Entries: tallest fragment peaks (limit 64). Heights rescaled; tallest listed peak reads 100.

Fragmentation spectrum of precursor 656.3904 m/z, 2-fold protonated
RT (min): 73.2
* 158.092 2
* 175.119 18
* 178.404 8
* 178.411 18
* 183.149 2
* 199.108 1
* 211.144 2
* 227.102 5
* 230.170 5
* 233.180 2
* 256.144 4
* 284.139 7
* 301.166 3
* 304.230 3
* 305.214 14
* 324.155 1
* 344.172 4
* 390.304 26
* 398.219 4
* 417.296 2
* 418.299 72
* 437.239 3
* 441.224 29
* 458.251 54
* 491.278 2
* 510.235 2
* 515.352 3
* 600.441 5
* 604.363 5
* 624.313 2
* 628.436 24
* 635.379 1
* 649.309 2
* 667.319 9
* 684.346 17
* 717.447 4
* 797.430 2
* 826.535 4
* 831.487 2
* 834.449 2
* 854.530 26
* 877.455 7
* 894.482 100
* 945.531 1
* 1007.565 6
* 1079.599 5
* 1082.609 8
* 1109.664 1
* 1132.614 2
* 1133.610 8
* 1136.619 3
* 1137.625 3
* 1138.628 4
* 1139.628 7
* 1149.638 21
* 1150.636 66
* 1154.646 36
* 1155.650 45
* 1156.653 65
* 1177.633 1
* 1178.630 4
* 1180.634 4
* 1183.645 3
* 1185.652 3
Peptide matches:
1. (tmtpro)-LPLPEPWR (99%)
Explained intensity: 55%; Bonds covered: 5 of 7; Observed mass: 1310.766 Da; Residues the ladder does not order: P4-E5, P6-W7
Explained peaks: 158.09 = y1-NH3 | 175.12 = y1 | 183.15 = PL-CO internal | 199.11 = PE-CO internal | 211.14 = PL internal | 227.10 = PE internal | 256.14 = PW-CO internal | 284.14 = PW internal | 305.21 = tag ion | 324.16 = PEP internal | 344.17 = y2-NH3 | 390.30 = a1 | 418.30 = b1 | 437.24 = PLPE internal | 441.22 = y3-NH3 | 458.25 = y3 | 510.24 = PEPW internal | 515.35 = b2 | 600.44 = a3 | 628.44 = b3 | 667.32 = y5-NH3 | 684.35 = y5 | 797.43 = y6 | 826.54 = a5 | 854.53 = b5 | 877.46 = y7-NH3 | 894.48 = y7

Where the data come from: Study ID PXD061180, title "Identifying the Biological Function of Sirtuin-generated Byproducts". In terms of species, the sample is from Homo sapiens. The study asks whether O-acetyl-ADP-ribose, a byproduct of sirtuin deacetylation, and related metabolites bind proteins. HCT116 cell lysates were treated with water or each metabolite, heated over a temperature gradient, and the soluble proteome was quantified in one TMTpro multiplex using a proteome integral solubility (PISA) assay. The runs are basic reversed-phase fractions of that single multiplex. Experimental condition: strain: HCT116; material: cell lysate; extract: soluble fraction after 48-58 °C heat gradient; multiplexed treatments: water control, O-acetyl-ADP-ribose, ADP-ribose, nicotinamide, NAD, AMP (1 mM each). The peptides result from digestion with trypsin. Peptides were fragmented with HCD and the spectra were recorded on Orbitrap Fusion Lumos.